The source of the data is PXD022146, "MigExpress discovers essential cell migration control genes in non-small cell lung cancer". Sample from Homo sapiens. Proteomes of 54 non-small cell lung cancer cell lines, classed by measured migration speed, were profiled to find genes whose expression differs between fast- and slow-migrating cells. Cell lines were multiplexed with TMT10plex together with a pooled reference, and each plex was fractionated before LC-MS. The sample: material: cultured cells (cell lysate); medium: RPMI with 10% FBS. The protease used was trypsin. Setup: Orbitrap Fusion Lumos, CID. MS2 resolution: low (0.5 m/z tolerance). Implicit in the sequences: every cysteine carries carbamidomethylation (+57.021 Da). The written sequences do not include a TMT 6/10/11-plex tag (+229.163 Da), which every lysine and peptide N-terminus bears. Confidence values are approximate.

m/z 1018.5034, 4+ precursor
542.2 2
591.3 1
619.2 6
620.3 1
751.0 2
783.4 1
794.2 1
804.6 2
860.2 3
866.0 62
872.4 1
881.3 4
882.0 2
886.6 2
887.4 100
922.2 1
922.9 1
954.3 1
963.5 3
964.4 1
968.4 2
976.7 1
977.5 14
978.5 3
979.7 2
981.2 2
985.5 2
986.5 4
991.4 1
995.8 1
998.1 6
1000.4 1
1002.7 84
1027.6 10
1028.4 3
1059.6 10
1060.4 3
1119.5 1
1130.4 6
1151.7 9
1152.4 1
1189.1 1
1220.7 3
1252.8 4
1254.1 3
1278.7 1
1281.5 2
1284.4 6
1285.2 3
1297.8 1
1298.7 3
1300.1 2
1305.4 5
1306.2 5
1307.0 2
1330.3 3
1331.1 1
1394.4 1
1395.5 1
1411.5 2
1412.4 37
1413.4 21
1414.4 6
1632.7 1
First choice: SSSQPSSCCSDPSKPGGNVEGATQSLAEQM(ox)RK [strong, 90%]
Explained intensity: 42%
Cleavages seen: 4 of 31
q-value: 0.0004
Protein: Sequestosome-1 (SQSTM1, Q13501)
Neutral mass: 4069.984 Da
Residues whose order the peaks leave open: S1-Q4, P5-D11, P12-K14, P15-E20, G21-K32
Peak annotations: {"887.4": "y21+++", "1412.4": "b11", "1413.4": "b11 M+1", "977.5": "b14++", "1059.6": "y18++", "1151.7": "y28+++", "619.2": "b4", "1254.1": "b20++", "1330.3": "y21++", "620.3": "b4 M+1"}